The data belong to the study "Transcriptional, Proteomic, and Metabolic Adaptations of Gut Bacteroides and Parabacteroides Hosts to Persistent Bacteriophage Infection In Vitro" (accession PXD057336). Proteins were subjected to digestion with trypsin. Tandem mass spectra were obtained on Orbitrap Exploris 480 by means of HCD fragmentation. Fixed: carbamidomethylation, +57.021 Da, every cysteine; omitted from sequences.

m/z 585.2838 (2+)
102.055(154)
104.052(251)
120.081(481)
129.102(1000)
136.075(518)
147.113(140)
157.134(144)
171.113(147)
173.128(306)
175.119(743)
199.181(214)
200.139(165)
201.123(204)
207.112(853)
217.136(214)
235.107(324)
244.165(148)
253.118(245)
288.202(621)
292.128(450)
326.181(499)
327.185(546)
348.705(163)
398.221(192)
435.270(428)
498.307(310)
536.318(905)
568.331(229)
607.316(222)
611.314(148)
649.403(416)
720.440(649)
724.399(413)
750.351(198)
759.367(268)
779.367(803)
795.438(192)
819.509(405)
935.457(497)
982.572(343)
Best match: SFGVGDFGDLR
Chance of being right: 99%
Formula: C52H76N14O17
Calculated mass: 1168.5513 Da
Matched intensity: 33%
Neutral mass: 1168.553 Da
Matched peaks: y1 at 175.12; y2 at 288.20; y5 at 607.32; y7 at 779.37; y9 at 935.46; b2 at 235.11; b3 at 292.13; a2 at 207.11; imm F at 120.08
Likely also present: ILRDPEASDNDKYVALTFLR (4+, m/z 584.81): y3 at 435.27; y4 at 536.32; y5 at 649.40; y6 at 720.44; b6 at 724.40; b7 at 795.44; y7 at 819.51; y8 at 982.57